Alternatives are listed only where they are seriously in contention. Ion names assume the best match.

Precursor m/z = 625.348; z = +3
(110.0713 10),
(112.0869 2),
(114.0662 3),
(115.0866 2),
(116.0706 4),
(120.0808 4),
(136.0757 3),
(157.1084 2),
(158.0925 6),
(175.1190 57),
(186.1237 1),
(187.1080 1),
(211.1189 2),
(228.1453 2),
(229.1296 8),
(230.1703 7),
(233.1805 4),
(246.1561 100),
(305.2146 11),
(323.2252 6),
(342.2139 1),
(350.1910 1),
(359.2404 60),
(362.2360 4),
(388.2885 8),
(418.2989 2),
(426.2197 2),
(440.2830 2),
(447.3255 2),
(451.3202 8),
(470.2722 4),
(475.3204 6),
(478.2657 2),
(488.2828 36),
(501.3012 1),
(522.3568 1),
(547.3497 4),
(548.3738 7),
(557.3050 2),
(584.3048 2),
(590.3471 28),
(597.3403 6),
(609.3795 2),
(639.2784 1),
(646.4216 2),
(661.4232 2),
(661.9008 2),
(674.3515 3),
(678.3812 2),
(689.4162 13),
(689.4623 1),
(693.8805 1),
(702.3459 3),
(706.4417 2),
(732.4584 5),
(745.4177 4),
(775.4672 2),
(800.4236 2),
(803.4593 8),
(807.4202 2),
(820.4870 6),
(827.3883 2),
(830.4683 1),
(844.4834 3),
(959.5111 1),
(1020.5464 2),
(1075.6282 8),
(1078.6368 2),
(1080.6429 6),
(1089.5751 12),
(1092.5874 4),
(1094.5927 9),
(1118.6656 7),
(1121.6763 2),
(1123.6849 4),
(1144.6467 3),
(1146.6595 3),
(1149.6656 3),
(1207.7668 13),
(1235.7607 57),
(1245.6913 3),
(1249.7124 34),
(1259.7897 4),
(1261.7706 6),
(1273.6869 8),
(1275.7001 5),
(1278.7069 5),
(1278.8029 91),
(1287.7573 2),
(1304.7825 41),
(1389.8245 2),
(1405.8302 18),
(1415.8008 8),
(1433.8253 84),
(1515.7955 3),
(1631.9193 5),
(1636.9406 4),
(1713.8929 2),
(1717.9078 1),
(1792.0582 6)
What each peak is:
m/z 246.1561: y2
m/z 359.2404: y3
m/z 175.1190: y1
m/z 1235.7607: b6
m/z 488.2828: y4
m/z 590.3471: b3
m/z 1207.7668: a6
m/z 689.4162: b4
m/z 305.2146: whole tag
m/z 229.1296: y2-NH3
m/z 803.4593: b5
m/z 158.0925: y1-NH3
m/z 475.3204: b2
m/z 362.2360: b1
m/z 470.2722: y4-H2O
m/z 547.3497: int NK(+304.21)
m/z 1515.7955: b8
m/z 609.3795: b6-H2O++
m/z 447.3255: a2
m/z 584.3048: y7-H2O++
m/z 661.4232: a4
m/z 646.4216: int VNK(+304.21)
m/z 112.0869: Imm-R-NH3
m/z 775.4672: a5
m/z 827.3883: int NK(+304.21)C(+47.98)E
m/z 157.1084: y1-H2O
m/z 228.1453: y2-H2O
m/z 693.8805: b7++
m/z 342.2139: y3-NH3
m/z 639.2784: y5
Proposed sequence: (+304.21)-GLDVNK(+304.21)C(+47.98)EIAR [good]
Monoisotopic mass: 1873.0224 Da; Intensity explained: 46%; Bonds covered: 10 of 10; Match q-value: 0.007; From protein: Coronin (Coro1c, A6J220); Protein positions: 324-334; Species: Rattus norvegicus; Order not shown by the fragments: none

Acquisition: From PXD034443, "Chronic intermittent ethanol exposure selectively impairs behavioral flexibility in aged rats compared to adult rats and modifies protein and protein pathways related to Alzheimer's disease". The sample derives from Rattus norvegicus. The sample: material: hippocampus; time: young adult (8 weeks old at start); tmt mix: ethanol gavage and water gavage rats; fraction: 1. The protease here was trypsin. Mass spectrometer: Q Exactive HF.